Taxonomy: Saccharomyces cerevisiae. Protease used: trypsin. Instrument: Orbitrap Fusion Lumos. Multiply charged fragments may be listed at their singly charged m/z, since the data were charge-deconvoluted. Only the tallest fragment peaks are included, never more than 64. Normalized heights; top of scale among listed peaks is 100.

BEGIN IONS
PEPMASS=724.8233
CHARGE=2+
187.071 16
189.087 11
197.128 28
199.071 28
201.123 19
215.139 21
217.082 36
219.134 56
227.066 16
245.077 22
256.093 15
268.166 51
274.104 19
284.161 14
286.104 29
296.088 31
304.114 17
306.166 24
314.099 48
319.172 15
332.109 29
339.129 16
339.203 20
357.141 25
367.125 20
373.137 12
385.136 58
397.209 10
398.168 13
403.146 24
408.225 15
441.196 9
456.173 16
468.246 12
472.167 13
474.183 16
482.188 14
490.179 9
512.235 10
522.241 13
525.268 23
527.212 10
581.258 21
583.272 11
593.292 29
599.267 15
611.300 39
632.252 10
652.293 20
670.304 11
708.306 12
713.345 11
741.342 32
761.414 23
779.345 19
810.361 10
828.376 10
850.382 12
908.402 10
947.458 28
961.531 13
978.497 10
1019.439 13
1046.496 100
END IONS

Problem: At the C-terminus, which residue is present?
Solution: Leucine or isoleucine (L/I)

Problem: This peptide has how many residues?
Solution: The peptide is 15 residues long.

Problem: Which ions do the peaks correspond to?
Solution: y2 +SL at 219.13; y3 +S at 306.17; y5 +SE at 522.24; y7 +GE at 708.31; y8 +A at 779.35; y9 +A at 850.38; y11 +PV at 1046.50; b2 +ED at 245.08; b3 +S at 332.11; b4 +A at 403.15; b6 +PV at 599.27; b7 +A at 670.30; b8 +A at 741.34; y2-H2O at 201.12; b2-H2O at 227.07; b3-H2O at 314.10; b4-H2O at 385.14; b5-H2O at 482.19; b6-H2O at 581.26; b7-H2O at 652.29; a2 at 217.08; a3 at 304.11; a8 at 713.35; GE internal at 187.07; PV internal at 197.13; DSA-H2O internal at 256.09; APV internal at 268.17; DSA internal at 274.10; APVA internal at 339.20; PVAAGE internal at 525.27

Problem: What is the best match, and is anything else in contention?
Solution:
  EDSAPVAAGESESSL [99%]

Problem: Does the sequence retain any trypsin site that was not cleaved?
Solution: No missed sites.

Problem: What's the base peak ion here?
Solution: m/z 1046.496 = y11; the last 11 residues (PVAAGESESSL), charge 1+.